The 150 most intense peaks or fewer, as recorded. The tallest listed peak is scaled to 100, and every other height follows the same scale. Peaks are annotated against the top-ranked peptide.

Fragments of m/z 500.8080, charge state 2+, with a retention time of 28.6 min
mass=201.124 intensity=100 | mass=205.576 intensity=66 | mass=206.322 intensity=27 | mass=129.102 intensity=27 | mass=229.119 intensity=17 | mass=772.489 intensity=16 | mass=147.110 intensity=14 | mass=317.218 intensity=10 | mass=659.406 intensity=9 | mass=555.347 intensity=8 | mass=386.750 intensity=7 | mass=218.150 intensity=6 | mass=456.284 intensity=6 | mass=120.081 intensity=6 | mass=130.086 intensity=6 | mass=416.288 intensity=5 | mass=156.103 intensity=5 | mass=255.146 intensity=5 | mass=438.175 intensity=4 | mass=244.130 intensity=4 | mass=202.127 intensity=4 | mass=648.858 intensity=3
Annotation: 147.11: y1 +K, 218.15: y2 +A, 317.22: y3 +V, 416.29: y4 +V, 659.41: y6 +DK, 772.49: y7 +L, 386.75: y7++, 229.12: b2 +DI, 129.10: y1-H2O, 130.09: y1-NH3, 201.12: a2, 244.13: int. DK, 456.28: int. LDKV, 202.13: a2 iso1
Best candidate: DILDKVVAK
Reliability: very strong
Calculated monoisotopic mass: 999.5964 Da; Mass error: +5.0 ppm; Matched intensity: 65%; Backbone bonds with an ion: 6 of 8; Measured neutral mass: 999.601 Da

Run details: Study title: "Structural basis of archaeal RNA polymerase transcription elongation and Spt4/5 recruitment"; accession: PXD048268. Source species: Pyrococcus furiosus. His-tag pulldown on MagneHis beads from lysed cells, acetone precipitation, SDS-PAGE with 23 gel slices, in-gel trypsin digestion, C18 nanoLC, Q Exactive HF DDA Top30; Mascot-merged results per lane. The sample: material: His-tag affinity eluate from cell lysate; genotype: His-tagged rpoD (RNA polymerase subunit D); treatment: pulldown bait: His-tagged RNA polymerase; time: 12 hours growth; medium: half-strength SME with yeast extract, peptone, pyruvate; setting: 95 °C, anaerobic. Digestion enzyme: trypsin. Measurements were performed with Q Exactive HF as the instrument.